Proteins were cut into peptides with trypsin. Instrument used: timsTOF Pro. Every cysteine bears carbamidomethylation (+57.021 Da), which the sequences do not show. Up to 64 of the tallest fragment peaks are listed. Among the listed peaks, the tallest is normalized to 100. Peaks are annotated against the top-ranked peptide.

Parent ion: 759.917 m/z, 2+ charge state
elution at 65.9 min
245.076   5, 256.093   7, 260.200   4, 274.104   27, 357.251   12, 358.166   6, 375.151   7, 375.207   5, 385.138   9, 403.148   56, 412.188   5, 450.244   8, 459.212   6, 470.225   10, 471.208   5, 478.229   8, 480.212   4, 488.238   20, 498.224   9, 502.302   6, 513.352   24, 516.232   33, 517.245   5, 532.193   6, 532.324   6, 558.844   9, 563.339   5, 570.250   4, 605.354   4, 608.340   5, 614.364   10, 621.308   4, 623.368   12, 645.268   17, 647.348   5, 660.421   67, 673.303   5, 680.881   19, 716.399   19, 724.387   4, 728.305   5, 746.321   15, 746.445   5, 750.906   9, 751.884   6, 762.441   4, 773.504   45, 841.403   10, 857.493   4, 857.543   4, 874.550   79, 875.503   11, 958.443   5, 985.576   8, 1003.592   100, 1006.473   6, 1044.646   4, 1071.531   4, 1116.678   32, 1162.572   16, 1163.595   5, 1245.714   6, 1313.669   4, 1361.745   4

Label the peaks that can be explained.
245.076: internal-DE; 256.093: b3-H2O; 260.200: y2; 274.104: b3; 357.251: y3; 375.151: a4; 385.138: b4-H2O; 403.148: b4; 488.238: a5; 498.224: b5-H2O; 502.302: y8++; 513.352: y4; 516.232: b5; 558.844: y9++; 614.364: y10-H2O++; 621.308: b11-H2O++; 623.368: y10++; 645.268: b6; 660.421: y5; 680.881: y11++; 716.399: y12++; 728.305: b7-H2O; 746.321: b7; 750.906: prec-H2O++; 773.504: y6; 841.403: b8-H2O; 874.550: y7; 985.576: y8-H2O; 1003.592: y8; 1006.473: b9; 1116.678: y9; 1162.572: b10; 1245.714: y10

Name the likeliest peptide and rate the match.
1. SADEIETLFRPLK - 99%

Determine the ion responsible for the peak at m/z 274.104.
m/z 274.104, ion b3, the first 3 residues (SAD), charge 1+.